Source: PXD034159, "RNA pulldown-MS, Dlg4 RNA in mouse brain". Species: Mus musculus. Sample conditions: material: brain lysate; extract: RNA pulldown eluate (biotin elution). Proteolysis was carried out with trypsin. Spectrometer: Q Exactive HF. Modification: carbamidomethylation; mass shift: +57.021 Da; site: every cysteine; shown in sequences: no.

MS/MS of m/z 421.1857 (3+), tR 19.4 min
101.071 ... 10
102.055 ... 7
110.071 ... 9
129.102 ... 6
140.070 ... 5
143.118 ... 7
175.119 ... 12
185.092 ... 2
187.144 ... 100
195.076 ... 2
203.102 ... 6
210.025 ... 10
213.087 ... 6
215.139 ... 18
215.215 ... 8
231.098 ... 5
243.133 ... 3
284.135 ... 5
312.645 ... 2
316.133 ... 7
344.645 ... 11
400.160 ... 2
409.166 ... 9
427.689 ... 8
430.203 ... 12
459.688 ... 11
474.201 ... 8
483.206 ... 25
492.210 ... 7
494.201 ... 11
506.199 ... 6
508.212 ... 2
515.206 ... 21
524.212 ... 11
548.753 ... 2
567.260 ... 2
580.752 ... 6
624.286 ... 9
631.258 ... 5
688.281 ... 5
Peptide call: TLETEGHGM[Oxidation]DR 0.99
PTMs: oxidation on M9
Chemical formula: C49H80N16O21S
Theoretical neutral mass: 1260.5405 Da
Mass error: -4.1 ppm
Explained intensity: 77%
Protein match: Signal-induced proliferation-associated 1-like protein 1 (Sipa1l1, Q8C0T5)
Precursor neutral mass: 1260.535 Da
Residues whose order the peaks leave open: G8-D10
Fragment matches: y1 175.119, y4 494.201, y5 631.258, y5^2 316.133, y6 688.281, y6^2 344.645, y7^2 409.166, y8^2 459.688, y9^2 524.212, y10^2 580.752, b2 215.139, y4-CH4SO 430.203, y5-CH4SO 567.260, y5-CH4SO^2 284.135, y6-CH4SO 624.286, y6-CH4SO^2 312.645, y7-H2O^2 400.160, y8-CH4SO^2 427.689, y9-CH4SO^2 492.210, y9-H2O^2 515.206, y10-CH4SO^2 548.753, a2 187.144, int. ET-CO 203.102, int. ET-H2O 213.087, int. ET 231.098, int. LE 243.133, imm. E 102.055, imm. H 110.071